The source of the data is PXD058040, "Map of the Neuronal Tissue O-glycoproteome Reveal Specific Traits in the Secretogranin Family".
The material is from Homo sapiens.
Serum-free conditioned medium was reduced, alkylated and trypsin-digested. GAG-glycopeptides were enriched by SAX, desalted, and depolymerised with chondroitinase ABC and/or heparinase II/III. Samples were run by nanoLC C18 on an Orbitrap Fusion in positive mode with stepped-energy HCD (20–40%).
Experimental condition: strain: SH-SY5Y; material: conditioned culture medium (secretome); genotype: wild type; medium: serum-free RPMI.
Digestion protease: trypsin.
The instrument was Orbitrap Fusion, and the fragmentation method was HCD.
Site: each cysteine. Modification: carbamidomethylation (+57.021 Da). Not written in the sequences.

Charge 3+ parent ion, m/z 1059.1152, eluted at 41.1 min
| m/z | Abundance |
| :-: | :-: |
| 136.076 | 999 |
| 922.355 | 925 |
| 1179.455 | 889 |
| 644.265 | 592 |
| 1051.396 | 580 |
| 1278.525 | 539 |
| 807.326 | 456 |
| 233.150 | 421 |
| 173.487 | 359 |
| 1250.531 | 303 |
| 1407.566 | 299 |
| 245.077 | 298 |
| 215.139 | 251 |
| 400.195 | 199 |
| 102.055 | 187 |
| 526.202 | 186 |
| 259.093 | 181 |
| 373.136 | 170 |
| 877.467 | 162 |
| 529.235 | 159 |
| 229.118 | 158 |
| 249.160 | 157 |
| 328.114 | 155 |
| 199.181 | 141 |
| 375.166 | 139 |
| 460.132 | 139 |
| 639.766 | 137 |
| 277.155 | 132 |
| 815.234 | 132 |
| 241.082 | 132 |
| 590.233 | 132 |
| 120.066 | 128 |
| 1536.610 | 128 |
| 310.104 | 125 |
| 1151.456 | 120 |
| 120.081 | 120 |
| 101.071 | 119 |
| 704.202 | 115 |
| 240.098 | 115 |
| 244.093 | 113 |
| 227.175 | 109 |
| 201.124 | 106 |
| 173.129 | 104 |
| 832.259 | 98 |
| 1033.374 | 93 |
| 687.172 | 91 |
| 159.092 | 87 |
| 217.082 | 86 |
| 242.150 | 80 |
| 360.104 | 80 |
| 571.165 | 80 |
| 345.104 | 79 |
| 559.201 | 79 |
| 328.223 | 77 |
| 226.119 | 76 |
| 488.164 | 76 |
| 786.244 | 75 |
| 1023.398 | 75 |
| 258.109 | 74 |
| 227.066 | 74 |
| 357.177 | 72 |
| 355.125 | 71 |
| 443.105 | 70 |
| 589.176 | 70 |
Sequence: RQDEDYDEQVEESLQDEDDNDVYILT - highly likely, 90%
PTMs: none
Formula: C131H195N33O59
Intensity explained: 83%
Bond coverage: 12 of 25
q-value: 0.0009
Protein: Importin-5 (IPO5, O00410)
Location: 815-840
Measured neutral mass: 3174.324 Da
Cleavage: one end was not made by the enzyme
Order not shown by the fragments: R1-D3, S13-I24
What each peak is: 101.071 immonium Q, 102.055 y1-H2O, 120.066 y1, 136.076 immonium Y, 173.129 internal SL-CO, 199.181 internal IL-CO, 201.124 internal SL, 215.139 y2-H2O, 217.082 internal ES, 227.066 internal DE-H2O, 227.175 internal IL, 229.118 internal VE, 233.150 y2, 240.098 internal EQ-H2O, 241.082 internal EE-H2O, 242.150 internal LQ, 244.093 internal QD, 245.077 internal DE, 249.160 internal YI-CO, 258.109 internal EQ, 259.093 internal EE, 277.155 internal YI, 328.223 y3-H2O, 345.104 internal DDN, 355.125 internal QDE-H2O, 357.177 internal EQV, 360.104 internal DED, 373.136 internal QDE, 400.195 b3, 460.132 internal DDND, 488.164 internal QDED, 526.202 b8²⁺, 529.235 b4, 590.233 b9²⁺, 639.766 b10²⁺, 644.265 b5, 807.326 b6, 922.355 b7, 1023.398 a8, 1051.396 b8, 1151.456 a9, 1179.455 b9, 1250.531 a10, 1278.525 b10, 1407.566 b11, 1536.610 b12